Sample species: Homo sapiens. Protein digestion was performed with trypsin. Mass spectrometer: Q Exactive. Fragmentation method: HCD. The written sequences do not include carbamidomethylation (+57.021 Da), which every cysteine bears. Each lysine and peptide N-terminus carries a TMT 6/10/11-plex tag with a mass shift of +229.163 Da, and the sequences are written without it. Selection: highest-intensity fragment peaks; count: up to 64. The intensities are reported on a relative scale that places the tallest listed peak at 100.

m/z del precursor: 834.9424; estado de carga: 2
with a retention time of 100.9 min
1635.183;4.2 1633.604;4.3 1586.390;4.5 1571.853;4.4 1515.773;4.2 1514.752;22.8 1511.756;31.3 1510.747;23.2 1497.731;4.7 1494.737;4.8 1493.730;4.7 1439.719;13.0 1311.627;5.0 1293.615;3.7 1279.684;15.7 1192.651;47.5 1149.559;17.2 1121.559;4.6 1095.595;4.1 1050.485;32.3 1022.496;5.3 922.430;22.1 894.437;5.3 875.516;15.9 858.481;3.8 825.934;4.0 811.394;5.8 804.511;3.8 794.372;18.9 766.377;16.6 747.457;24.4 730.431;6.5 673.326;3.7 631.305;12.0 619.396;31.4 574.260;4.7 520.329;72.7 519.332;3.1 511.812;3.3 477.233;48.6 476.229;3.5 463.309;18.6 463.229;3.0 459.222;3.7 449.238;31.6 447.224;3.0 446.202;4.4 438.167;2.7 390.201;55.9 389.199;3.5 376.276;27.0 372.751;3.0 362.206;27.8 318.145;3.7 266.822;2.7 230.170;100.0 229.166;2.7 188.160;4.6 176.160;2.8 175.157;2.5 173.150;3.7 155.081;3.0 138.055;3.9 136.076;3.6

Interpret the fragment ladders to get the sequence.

The precursor's neutral mass is 1667.870 Da, given m/z 834.9424 and charge 2+.

y ladder, starting at 19.018 for water plus a proton, read from the C-terminus:
y1 376.276: +357.258 = K(+229.16)
y2 463.309: +87.033 = S
y3 520.329: +57.020 = G
y4 619.396: +99.067 = V
y5 747.457: +128.061 = Q
y6 875.516: +128.059 = Q
y8 1095.595: +220.079 = perhaps G + Y (order unknown)
y9 1192.651: +97.056 = P
y10 1279.684: +87.033 = S
MH+ - last y ion: 389.19 = C(+57.02) with the terminal +229.16

b series, read from the N-terminus, beginning at a proton (1.007):
b1 390.201: +389.194 = C(+57.02) with the terminal +229.16
b2 477.233: +87.032 = S
b4 631.305: +154.072 = perhaps G + P (order unknown)
b5 794.372: +163.067 = Y
b6 922.430: +128.058 = Q
b7 1050.485: +128.055 = Q
b8 1149.559: +99.074 = V
b10 1293.615: +144.056 = perhaps G + S (order unknown)
How far from the last b ion to MH+ minus water? 357.25 = K(+229.16)

Joining the ladders at b 631.305 and y 1095.595: 57.02 = G

CSPGYQQVGSK matches; calculated mass 1667.871 Da.

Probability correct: 99%
Annotated peaks: 230.17: intact tag | 520.33: y3+ | 390.20: b1+ | 477.23: b2+ | 1192.65: y9+ | 1050.49: b7+ | 449.24: a2+ | 619.40: y4+ | 362.21: a1+ | 376.28: y1+ | 747.46: y5+ | 922.43: b6+ | 794.37: b5+ | 463.31: y2+ | 1149.56: b8+ | 766.38: a5+ | 875.52: y6+ | 1279.68: y10+ | 631.31: b4+ | 730.43: y5-NH3+ | 1022.50: a7+ | 894.44: a6+ | 574.26: internal-PGYQQ | 1121.56: a8+ | 446.20: internal-PGYQ | 1095.60: y8+ | 825.93: prec-H2O++ | 858.48: y6-NH3+ | 459.22: b2-H2O+ | 1293.62: b10+ | 318.15: internal-PGY | 136.08: imm. Y | 155.08: internal-PG